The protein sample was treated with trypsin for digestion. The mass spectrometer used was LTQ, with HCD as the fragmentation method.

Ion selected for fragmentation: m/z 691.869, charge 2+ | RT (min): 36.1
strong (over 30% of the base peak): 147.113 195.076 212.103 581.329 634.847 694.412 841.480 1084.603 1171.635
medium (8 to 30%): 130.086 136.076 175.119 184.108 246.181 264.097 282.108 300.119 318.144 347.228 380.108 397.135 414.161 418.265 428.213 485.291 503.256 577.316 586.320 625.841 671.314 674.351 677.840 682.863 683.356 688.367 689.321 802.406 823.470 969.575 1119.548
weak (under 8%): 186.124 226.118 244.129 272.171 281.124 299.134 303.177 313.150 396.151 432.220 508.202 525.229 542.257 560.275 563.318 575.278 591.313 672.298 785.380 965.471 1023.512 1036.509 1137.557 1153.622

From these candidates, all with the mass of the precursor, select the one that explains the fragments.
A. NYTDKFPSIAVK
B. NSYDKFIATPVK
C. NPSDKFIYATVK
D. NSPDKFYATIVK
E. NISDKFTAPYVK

Best fit: C
Matched b and y ions: 4 for A, 4 for B, 22 for C, 13 for D and 4 for E.

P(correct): 99%
Fragment matches: y1-NH3 (130.086), Y immonium (136.076), y1 (147.113), a2 (184.108), b2-NH3 (195.076), b2 (212.103), internal DK (244.129), y2 (246.181), b3-H2O (281.124), b3-NH3 (282.108), b3 (299.134), internal PSD (300.119), y3 (347.228), b4-H2O (396.151), b4-NH3 (397.135), b4 (414.161), y4 (418.265), internal PSDK (428.213), y8++ (485.291), b5-NH3 (525.229), b5 (542.257), b10-H2O++ (560.275), y5-H2O (563.318), internal PSDKF (575.278), y10-H2O++ (577.316), y5 (581.329), y10++ (586.320), y11-H2O++ (625.841), y11++ (634.847), b6-H2O (671.314), b6-NH3 (672.298), precursor-H2O++ (682.863), precursor-NH3++ (683.356), internal PSDKFI (688.367), b6 (689.321), y6 (694.412), b7-NH3 (785.380), b7 (802.406), y7-H2O (823.470), y7 (841.480), b8 (965.471), y8 (969.575), b9 (1036.509), y9 (1084.603), b10-H2O (1119.548), b10 (1137.557), y10-H2O (1153.622), y10 (1171.635)